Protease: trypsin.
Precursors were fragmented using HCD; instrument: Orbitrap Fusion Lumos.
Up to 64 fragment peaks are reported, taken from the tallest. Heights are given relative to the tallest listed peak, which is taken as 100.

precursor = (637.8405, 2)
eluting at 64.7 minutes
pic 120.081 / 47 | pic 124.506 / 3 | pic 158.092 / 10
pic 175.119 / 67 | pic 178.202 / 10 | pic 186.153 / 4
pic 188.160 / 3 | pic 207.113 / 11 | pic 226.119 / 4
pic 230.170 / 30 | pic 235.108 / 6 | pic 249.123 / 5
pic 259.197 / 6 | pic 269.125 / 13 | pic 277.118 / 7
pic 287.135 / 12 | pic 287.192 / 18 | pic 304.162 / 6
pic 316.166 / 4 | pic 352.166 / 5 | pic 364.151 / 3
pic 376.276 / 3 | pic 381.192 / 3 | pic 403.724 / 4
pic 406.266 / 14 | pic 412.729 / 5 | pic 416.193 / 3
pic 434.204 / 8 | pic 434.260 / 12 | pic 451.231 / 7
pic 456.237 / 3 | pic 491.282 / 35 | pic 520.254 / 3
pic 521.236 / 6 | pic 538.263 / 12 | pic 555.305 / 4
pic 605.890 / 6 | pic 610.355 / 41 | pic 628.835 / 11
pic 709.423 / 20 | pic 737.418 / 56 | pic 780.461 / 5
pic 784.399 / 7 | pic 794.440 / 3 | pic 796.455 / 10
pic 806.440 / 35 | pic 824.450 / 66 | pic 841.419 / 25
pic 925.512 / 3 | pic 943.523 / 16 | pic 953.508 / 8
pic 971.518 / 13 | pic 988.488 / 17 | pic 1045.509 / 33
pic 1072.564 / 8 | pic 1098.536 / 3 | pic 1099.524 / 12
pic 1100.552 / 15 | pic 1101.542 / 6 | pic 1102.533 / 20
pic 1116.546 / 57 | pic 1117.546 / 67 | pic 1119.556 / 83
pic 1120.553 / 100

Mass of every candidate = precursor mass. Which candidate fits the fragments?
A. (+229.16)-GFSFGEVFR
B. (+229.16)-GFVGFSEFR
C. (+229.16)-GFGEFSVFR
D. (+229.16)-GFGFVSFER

Choose D, (+229.16)-GFGFVSFER. In terms of matched b and y ions, the counts are 8 for A, 11 for B, 9 for C and 14 for D.

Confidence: confident
Fragment ions: F immonium 120.081; y_1-NH3 158.092; y_1 175.119; int(SF-CO) 207.113; whole tag 230.170; int(SF) 235.108; int(FE-CO) 249.123; a_1 259.197; int(FE) 277.118; y_2-NH3 287.135; b_1 287.192; y_2 304.162; int(FGF) 352.166; int(SFE) 364.151; a_2 406.266; y_3-NH3 434.204; b_2 434.260; y_3 451.231; b_3 491.282; y_4-H2O 520.254; y_4-NH3 521.236; y_4 538.263; precursor-H2O(2+) 628.835; a_5 709.423; b_5 737.418; y_6 784.399; a_6 796.455; b_6-H2O 806.440; b_6 824.450; y_7 841.419; a_7 943.523; b_7-H2O 953.508; b_7 971.518; y_8 988.488; a_8 1072.564; b_8 1100.552